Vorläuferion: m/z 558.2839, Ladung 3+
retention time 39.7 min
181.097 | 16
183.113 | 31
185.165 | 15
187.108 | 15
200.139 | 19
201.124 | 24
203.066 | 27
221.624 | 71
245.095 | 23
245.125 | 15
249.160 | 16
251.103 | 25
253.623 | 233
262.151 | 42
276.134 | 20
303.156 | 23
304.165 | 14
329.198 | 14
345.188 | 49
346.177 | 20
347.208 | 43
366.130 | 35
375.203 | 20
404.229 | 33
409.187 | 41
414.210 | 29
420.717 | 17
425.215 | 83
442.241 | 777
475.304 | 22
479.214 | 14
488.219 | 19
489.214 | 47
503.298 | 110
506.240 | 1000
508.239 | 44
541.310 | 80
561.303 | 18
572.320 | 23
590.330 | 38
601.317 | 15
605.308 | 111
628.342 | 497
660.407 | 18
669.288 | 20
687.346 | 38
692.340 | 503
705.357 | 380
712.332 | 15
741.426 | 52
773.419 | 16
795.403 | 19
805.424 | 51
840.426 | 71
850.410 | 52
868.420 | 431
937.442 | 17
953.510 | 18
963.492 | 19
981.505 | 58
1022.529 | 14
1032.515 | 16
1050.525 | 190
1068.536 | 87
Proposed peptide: KAFGVSDYLSVPM[+15.9949]SR (99%)
Calculated monoisotopic mass: 1671.8290 Da; Error: +0.5 ppm; Bonds covered: 12 of 14; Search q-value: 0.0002; Protein's organism: Chlorobaculum tepidum
Ion assignments: 183.113 b2-NH3, 187.108 internal-VS, 200.139 b2, 201.124 internal-LS, 203.066 internal-SD, 221.624 y4-CH4SO²⁺, 245.095 internal-PM[+15.9949], 245.125 y2-NH3, 253.623 y4²⁺, 262.151 y2, 276.134 internal-AFG, 303.156 y5²⁺, 304.165 internal-FGV, 329.198 b3-H2O, 345.188 y3-CH4SO, 347.208 b3, 366.130 internal-SDY, 375.203 internal-AFGV, 404.229 b4, 409.187 y3, 442.241 y4-CH4SO, 475.304 a5, 479.214 internal-SDYL, 489.214 y4-NH3, 503.298 b5, 506.240 y4, 541.310 y5-CH4SO, 572.320 b6-H2O, 590.330 b6, 605.308 y5, 628.342 y6-CH4SO, 687.346 b7-H2O, 692.340 y6, 705.357 b7, 741.426 y7-CH4SO, 805.424 y7, 840.426 a8, 850.410 b8-H2O, 868.420 b8, 953.510 a9, 963.492 b9-H2O, 981.505 b9, 1050.525 b10-H2O, 1068.536 b10

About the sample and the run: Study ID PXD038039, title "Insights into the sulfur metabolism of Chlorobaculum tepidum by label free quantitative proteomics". The sample was sourced from Chlorobaculum tepidum TLS. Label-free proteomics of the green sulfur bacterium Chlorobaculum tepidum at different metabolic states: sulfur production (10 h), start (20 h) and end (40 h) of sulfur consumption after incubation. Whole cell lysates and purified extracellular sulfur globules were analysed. Recorded for this sample: material: extracellular sulfur globules; time: 40 hours post incubation. Protease for the digest: trypsin. Precursors were fragmented using HCD.